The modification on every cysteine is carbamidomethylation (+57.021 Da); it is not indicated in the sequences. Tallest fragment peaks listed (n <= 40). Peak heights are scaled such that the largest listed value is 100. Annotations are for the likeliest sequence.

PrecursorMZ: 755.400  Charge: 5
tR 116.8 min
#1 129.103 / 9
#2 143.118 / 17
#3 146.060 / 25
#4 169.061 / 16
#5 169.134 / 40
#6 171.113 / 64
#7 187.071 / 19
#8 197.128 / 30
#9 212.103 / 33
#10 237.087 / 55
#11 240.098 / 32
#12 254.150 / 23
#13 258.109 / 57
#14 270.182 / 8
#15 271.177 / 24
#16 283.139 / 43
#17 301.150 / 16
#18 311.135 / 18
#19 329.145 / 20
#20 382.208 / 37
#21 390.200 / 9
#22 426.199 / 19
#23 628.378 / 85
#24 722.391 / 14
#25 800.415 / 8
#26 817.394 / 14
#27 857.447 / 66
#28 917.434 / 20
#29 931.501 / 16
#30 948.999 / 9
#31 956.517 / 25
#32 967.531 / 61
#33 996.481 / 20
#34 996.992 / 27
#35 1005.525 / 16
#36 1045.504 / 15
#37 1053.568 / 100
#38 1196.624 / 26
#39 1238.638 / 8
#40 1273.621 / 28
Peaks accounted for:
| m/z | ion |
|---|---|
| 1053.568 | y10 |
| 628.378 | y5 |
| 857.447 | y8 |
| 171.113 | internal LG |
| 258.109 | b3 |
| 283.139 | internal APN |
| 169.134 | internal PV-CO |
| 382.208 | internal PVGQ |
| 212.103 | internal PN |
| 240.098 | b3-H2O |
| 197.128 | internal PV |
| 956.517 | y9 |
| 254.150 | internal PVG |
| 329.145 | b4 |
| 187.071 | b2 |
| 426.199 | b5 |
| 311.135 | b4-H2O |
| 143.118 | internal LG-CO |
| 169.061 | b2-H2O |
| 301.150 | a4 |
| 129.103 | y1-H2O |
| 1238.638 | y12 |
Peptide call: EGAAPGAARPTAPNAQTPSHLGATLPVGQPVGGDPEVRK isolated at M+1
Estimated confidence: 90%
Alternative assignments: nothing close
PTMs: none
Formula: C162H263N51O53
Calculated monoisotopic mass: 3770.9452 Da
Share of listed intensity explained: 66%
Bond coverage: 9 of 38
Protein: SHC-transforming protein 1 (SHC1, P29353)
Measured neutral mass: 3771.964 Da (M+1 peak)

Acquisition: Taxon: Homo sapiens. Sample details: strain: HEK293T; material: cells; method: Q Exactive, data-dependent MS/MS. Digestion of the proteins employed trypsin. Acquired with HCD fragmentation.